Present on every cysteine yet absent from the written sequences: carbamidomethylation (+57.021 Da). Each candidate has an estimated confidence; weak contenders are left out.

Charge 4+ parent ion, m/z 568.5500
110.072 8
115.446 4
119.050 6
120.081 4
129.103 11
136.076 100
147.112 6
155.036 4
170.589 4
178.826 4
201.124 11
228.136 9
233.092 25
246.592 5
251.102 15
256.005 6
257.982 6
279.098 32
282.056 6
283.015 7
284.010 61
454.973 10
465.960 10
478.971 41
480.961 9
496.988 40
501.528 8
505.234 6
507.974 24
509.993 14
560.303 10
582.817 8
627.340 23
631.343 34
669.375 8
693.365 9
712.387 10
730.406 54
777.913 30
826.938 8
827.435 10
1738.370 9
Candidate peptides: {"YDLGGLVMVKDNHVVAAGGVEK": "good, 90%"}
Mods: none; Elemental formula: C100H163N27O31S; Calculated mass: 2270.1729 Da; Explained intensity: 47%; Cleavages seen: 7 of 21; Protein: Nicotinate-nucleotide pyrophosphorylase [carboxylating] (QPRT, Q15274); Protein positions: 162-183; Protein's organism: Homo sapiens; Residues the ladder does not order: Y1-D2, G4-L6, V7-V14, A17-E21
Peak identities:
147.112 y1 +K
560.303 y6
631.343 y7 +A
730.406 y8 +V
826.938 y16++
627.340 y19+++ +GGL
279.098 b2 +YD
129.103 y1-H2O
712.387 y8-H2O
251.102 a2
228.136 LGG internal
110.072 imm. H
136.076 imm. Y
827.435 y16++ isotope

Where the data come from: Taxon: Homo sapiens. The enzyme used for digestion was trypsin. The experiment used HCD for fragmentation.